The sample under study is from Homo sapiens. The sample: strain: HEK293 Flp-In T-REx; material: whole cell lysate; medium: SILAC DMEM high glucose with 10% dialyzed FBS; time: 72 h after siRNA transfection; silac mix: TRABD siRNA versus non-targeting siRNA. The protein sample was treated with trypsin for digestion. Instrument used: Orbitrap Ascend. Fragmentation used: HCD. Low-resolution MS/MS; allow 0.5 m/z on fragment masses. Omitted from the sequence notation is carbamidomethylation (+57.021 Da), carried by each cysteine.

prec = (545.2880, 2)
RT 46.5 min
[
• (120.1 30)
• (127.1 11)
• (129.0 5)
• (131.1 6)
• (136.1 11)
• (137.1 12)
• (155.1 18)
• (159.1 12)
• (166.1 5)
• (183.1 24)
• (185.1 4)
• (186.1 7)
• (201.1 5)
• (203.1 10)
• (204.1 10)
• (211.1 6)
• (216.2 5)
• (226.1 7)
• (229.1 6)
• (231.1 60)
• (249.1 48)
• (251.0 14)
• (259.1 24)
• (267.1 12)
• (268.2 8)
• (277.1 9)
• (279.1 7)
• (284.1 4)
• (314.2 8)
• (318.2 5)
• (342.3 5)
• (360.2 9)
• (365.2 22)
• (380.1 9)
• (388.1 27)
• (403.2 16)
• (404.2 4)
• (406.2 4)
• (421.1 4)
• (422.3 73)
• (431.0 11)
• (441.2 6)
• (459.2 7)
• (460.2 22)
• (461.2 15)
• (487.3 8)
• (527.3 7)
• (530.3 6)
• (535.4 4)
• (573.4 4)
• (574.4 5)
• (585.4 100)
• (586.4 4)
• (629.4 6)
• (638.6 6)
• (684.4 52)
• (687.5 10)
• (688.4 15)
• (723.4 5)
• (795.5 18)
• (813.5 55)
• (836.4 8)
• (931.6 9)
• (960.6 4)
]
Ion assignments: 585.4 [y5]; 422.3 [y4]; 813.5 [y7]; 684.4 [y6]; 249.1 [a2]; 120.1 [F immonium]; 388.1 [b3-H2O]; 259.1 [b2-H2O]; 365.2 [y3]; 795.5 [y7-H2O]; 155.1 [y1]; 137.1 [y1-H2O]; 136.1 [Y immonium]; 277.1 [b2]; 268.2 [y2]; 487.3 [b4-H2O]; 586.4 [y5 isotope]; 960.6 [y8]; 406.2 [b3]
What it could be:
#1 EFEVYGPIK(+8.01): secure, 99%
Theoretical neutral mass: 1088.5634 Da; Share of listed intensity explained: 55%; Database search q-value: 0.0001; From protein: U1 small nuclear ribonucleoprotein 70 kDa (SNRNP70, P08621)